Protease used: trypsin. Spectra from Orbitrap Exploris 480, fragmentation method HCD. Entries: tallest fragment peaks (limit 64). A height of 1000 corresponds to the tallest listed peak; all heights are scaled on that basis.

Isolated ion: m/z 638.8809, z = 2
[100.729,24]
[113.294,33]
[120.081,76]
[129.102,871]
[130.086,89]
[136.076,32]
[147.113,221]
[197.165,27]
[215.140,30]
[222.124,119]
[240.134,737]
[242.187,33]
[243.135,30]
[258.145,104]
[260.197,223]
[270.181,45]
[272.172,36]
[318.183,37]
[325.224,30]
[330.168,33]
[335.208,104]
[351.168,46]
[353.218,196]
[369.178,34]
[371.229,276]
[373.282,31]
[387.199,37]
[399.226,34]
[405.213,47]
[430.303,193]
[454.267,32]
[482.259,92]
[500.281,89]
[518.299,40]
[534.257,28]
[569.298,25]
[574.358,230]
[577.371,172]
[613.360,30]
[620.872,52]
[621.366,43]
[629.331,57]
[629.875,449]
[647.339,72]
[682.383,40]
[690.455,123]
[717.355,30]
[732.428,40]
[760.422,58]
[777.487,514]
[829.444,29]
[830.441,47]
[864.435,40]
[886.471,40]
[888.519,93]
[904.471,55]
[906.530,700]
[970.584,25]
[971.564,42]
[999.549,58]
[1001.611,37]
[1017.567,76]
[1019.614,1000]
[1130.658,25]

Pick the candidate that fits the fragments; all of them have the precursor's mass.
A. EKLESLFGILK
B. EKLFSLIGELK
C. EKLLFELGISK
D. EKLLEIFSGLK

Answer: A

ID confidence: high, 99%
Matched peaks: 1019.614 is y(9), 129.102 is y(1)-H2O, 240.134 is b(2)-H2O, 906.530 is y(8), 777.487 is y(7), 629.875 is precursor-H2O++, 371.229 is b(3), 574.358 is y(10)++, 260.197 is y(2), 147.113 is y(1), 353.218 is b(3)-H2O, 430.303 is y(4), 577.371 is y(5), 690.455 is y(6), 258.145 is b(2), 888.519 is y(8)-H2O, 482.259 is b(4)-H2O, 130.086 is y(1)-NH3, 120.081 is immonium F, 1017.567 is b(9), 999.549 is b(9)-H2O, 904.471 is b(8), 405.213 is SLFG internal, 682.383 is b(6)-H2O, 886.471 is b(8)-H2O, 318.183 is LFG internal, 1001.611 is y(9)-H2O, 330.168 is LES internal, 242.187 is y(2)-H2O, 373.282 is y(3), 243.135 is LE internal, 215.140 is LE-CO internal, 829.444 is b(7)-H2O, 569.298 is b(5)-H2O